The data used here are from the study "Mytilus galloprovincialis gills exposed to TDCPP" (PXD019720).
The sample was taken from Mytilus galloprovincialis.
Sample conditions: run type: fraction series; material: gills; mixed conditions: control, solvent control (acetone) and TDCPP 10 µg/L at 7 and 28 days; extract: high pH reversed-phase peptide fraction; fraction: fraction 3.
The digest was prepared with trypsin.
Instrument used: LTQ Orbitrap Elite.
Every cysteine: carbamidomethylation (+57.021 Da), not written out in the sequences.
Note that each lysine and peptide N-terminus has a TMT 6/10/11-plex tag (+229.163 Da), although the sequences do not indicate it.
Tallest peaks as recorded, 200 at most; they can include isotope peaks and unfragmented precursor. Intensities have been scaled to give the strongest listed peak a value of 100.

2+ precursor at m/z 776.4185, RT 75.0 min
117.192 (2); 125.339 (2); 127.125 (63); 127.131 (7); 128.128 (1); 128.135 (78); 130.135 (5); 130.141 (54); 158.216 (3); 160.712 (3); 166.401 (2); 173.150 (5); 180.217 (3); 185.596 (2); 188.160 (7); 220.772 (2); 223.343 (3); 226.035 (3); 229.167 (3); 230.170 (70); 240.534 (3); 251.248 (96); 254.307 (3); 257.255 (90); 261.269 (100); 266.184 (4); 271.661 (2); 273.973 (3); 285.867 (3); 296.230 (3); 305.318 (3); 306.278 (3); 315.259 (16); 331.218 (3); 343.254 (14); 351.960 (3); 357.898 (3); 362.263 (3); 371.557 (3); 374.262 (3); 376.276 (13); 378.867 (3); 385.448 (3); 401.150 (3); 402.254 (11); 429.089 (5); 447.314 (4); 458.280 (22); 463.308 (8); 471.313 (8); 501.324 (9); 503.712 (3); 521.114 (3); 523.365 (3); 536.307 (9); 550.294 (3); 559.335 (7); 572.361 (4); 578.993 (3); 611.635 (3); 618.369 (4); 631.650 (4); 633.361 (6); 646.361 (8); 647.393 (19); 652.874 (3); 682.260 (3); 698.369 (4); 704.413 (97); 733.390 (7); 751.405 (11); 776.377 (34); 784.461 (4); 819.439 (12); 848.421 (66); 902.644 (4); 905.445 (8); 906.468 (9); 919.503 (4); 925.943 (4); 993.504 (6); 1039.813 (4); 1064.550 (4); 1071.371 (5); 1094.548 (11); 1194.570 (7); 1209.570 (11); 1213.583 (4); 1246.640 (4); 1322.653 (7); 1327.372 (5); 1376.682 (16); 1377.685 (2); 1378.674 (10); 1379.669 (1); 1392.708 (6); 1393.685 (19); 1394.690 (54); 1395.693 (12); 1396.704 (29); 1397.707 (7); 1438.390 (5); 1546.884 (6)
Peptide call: LDTSSN[Deamidated]GPSSK
ID confidence: near certain, 99%
Molecular formula: C59[13C]8H112N14[15N]2O25
Mass error: +2.0 ppm
Bonds covered: 9 of 10
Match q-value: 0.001
Protein's organism: Mytilus galloprovincialis
Observed mass: 1550.822 Da
Order not fixed by the main ion series: P8-S9
Peak labels:
| m/z | ion |
|---|---|
| 376.276 | y1 |
| 463.308 | y2 |
| 647.393 | y4 |
| 704.413 | y5 |
| 819.439 | y6 |
| 906.468 | y7 |
| 993.504 | y8 |
| 1094.548 | y9 |
| 1209.570 | y10 |
| 343.254 | b1 |
| 458.280 | b2 |
| 646.361 | b4 |
| 733.390 | b5 |
| 848.421 | b6 |
| 905.445 | b7 |
| 315.259 | a1 |
| 618.369 | a4 |
| 230.170 | intact tag |
| 127.125 | reporter |
| 127.131 | reporter |
| 128.128 | reporter |
| 128.135 | reporter |
| 130.135 | reporter |
| 130.141 | reporter |